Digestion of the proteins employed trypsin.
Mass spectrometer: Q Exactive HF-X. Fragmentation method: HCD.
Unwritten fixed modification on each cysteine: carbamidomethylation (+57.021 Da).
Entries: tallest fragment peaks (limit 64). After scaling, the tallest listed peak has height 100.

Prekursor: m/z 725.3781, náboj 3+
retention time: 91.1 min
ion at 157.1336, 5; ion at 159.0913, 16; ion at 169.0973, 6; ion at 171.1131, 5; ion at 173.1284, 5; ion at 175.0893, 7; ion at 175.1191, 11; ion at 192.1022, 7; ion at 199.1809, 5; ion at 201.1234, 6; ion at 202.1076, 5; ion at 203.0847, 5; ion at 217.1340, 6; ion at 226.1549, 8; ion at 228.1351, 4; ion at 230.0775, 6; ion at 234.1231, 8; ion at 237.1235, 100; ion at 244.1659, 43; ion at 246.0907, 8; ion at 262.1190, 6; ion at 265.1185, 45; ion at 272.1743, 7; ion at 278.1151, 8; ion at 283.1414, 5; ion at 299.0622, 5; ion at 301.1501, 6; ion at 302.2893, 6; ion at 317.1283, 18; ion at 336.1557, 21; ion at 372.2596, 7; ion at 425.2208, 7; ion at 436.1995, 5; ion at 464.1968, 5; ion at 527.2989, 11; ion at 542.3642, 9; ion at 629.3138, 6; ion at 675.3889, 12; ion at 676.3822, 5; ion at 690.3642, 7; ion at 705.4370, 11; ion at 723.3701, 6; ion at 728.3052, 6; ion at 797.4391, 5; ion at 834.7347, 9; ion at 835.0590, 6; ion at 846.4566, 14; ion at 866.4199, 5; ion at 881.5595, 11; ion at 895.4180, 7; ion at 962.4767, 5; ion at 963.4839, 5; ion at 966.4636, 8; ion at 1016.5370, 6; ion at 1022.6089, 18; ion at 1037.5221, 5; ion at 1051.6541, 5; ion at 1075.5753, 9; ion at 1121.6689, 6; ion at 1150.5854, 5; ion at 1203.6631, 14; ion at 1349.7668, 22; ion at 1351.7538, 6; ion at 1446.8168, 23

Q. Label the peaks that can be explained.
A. 244.1659 is y(2) +PK; 372.2596 is y(3) +K; 542.3642 is y(5) +GL; 705.4370 is y(6) +Y; 1022.6089 is y(9) +GFI; 1121.6689 is y(10) +V; 1349.7668 is y(12) +PM; 675.3889 is y(12)²⁺; 1446.8168 is y(13) +P; 797.4391 is y(14)²⁺ +F; 265.1185 is b(2) +TY; 336.1557 is b(3) +A; 728.3052 is b(6) +MNF; 226.1549 is y(2)-H2O; 237.1235 is a(2); 171.1131 is internal GL; 175.0893 is internal AM-CO; 203.0847 is internal AM; 234.1231 is internal NF-CO; 246.0907 is internal MN; 262.1190 is internal NF; 317.1283 is internal AMN; 425.2208 is internal PPMV; 464.1968 is internal AMNF; 629.3138 is internal PPMVGF

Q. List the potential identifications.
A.
- TYAMNFPPMVGFIYGLKPK | confident

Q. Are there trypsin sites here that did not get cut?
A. The peptide contains none.

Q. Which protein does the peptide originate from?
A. Rieske (2Fe-2S) domain-containing protein (Esi_0120_0020, D7FIF7), residues 83 to 101.

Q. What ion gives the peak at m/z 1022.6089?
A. m/z 1022.6089 corresponds to y(9), i.e. the last 9 residues (GFIYGLKPK), charge 1+.